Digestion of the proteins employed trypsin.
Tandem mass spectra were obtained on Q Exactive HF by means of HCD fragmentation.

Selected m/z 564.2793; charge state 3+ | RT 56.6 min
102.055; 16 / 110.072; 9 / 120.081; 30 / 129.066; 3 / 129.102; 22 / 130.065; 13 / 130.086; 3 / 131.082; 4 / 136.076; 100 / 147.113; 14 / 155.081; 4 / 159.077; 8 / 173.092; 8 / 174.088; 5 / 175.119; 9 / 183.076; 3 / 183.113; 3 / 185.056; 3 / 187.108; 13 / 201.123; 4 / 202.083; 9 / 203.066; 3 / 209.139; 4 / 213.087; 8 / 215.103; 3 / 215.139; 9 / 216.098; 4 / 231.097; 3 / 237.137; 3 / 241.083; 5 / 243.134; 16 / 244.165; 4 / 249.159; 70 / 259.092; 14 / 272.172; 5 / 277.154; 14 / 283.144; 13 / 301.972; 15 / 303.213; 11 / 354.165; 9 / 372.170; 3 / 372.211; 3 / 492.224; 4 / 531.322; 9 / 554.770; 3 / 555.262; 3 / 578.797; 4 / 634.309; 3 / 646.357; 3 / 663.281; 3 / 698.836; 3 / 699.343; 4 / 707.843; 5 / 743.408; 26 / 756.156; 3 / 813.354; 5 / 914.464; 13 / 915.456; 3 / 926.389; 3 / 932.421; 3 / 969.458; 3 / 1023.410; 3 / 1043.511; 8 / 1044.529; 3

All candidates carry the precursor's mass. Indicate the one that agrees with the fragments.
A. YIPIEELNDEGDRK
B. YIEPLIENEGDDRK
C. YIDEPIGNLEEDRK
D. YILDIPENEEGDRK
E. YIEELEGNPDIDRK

Answer: E
Matching the b and y ions to the spectrum gives 4 for A, 4 for B, 4 for C, 4 for D and 11 for E.

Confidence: 99%
Ion assignments: 102.055 immonium E, 129.102 y1-H2O, 130.086 y1-NH3, 136.076 immonium Y, 147.113 y1, 213.087 internal PD, 215.139 internal IE-CO, 231.097 internal EE-CO, 241.083 internal EE-H2O, 243.134 internal IE, 249.159 a2, 259.092 internal EE, 277.154 b2, 303.213 y2, 372.211 y6++, 531.322 y4, 578.797 y10++, 634.309 y11-H2O++, 646.357 y5, 698.836 y12-H2O++, 699.343 y12-NH3++, 707.843 y12++, 743.408 y6, 914.464 y8, 1043.511 y9